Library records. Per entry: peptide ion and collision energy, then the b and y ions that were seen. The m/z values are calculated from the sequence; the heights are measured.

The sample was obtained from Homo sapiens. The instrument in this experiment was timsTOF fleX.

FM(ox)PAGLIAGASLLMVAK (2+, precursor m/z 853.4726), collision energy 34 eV
mass_to_charge 633.307, intensity 54, ion b6 / mass_to_charge 746.391, intensity 100, ion b7 / mass_to_charge 817.428, intensity 81, ion b8 / mass_to_charge 832.496, intensity 27, ion y8 / mass_to_charge 874.449, intensity 67, ion b9 / mass_to_charge 889.518, intensity 38, ion y9 / mass_to_charge 960.555, intensity 46, ion y10 / mass_to_charge 1073.639, intensity 72, ion y11

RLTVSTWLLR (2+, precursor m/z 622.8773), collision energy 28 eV
mass_to_charge 371.240, intensity 94, ion b3 / mass_to_charge 557.341, intensity 76, ion b5 / mass_to_charge 658.388, intensity 55, ion b6 / mass_to_charge 844.468, intensity 39, ion b7 / mass_to_charge 957.552, intensity 90, ion b8 / mass_to_charge 975.562, intensity 94, ion y8 / mass_to_charge 1070.636, intensity 100, ion b9

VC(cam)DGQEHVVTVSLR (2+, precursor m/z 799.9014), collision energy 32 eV
mass_to_charge 375.235, intensity 100, ion y3 / mass_to_charge 575.351, intensity 55, ion y5 / mass_to_charge 674.420, intensity 98, ion y6 / mass_to_charge 773.488, intensity 56, ion y7 / mass_to_charge 910.547, intensity 33, ion y8 / mass_to_charge 1024.452, intensity 63, ion b9 / mass_to_charge 1039.589, intensity 48, ion y9 / mass_to_charge 1339.696, intensity 40, ion y12

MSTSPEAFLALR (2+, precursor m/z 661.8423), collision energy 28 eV
mass_to_charge 288.203, intensity 27, ion y2 / mass_to_charge 320.127, intensity 54, ion b3 / mass_to_charge 359.240, intensity 53, ion y3 / mass_to_charge 407.159, intensity 73, ion b4 / mass_to_charge 472.324, intensity 22, ion y4 / mass_to_charge 619.393, intensity 22, ion y5 / mass_to_charge 633.255, intensity 6, ion b6 / mass_to_charge 690.430, intensity 53, ion y6 /
mass_to_charge 819.472, intensity 65, ion y7 / mass_to_charge 851.360, intensity 51, ion b8 / mass_to_charge 916.525, intensity 100, ion y8 / mass_to_charge 1003.557, intensity 33, ion y9 / mass_to_charge 1035.482, intensity 17, ion b10 / mass_to_charge 1104.605, intensity 39, ion y10 / mass_to_charge 1148.566, intensity 31, ion b11 / mass_to_charge 1191.637, intensity 35, ion y11

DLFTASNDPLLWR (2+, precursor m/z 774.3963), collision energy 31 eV
mass_to_charge 361.198, intensity 66, ion y2 / mass_to_charge 474.282, intensity 100, ion y3 / mass_to_charge 477.234, intensity 59, ion b4 / mass_to_charge 635.304, intensity 40, ion b6 / mass_to_charge 684.419, intensity 20, ion y5 / mass_to_charge 799.446, intensity 38, ion y6 / mass_to_charge 913.489, intensity 61, ion y7 / mass_to_charge 1000.521, intensity 40, ion y8 /
mass_to_charge 1071.558, intensity 49, ion y9 / mass_to_charge 1074.510, intensity 43, ion b10 / mass_to_charge 1187.594, intensity 44, ion b11

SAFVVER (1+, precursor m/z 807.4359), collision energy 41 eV
mass_to_charge 306.145, intensity 50, ion b3 / mass_to_charge 403.230, intensity 50, ion y3 / mass_to_charge 405.213, intensity 54, ion b4 / mass_to_charge 502.298, intensity 100, ion y4 / mass_to_charge 504.282, intensity 57, ion b5

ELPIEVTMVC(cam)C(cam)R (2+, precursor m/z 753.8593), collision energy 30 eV
mass_to_charge 725.289, intensity 100, ion y5 / mass_to_charge 782.429, intensity 59, ion b7 / mass_to_charge 826.337, intensity 82, ion y6 / mass_to_charge 925.405, intensity 84, ion y7 / mass_to_charge 1012.538, intensity 49, ion b9 / mass_to_charge 1054.448, intensity 39, ion y8 / mass_to_charge 1264.585, intensity 62, ion y10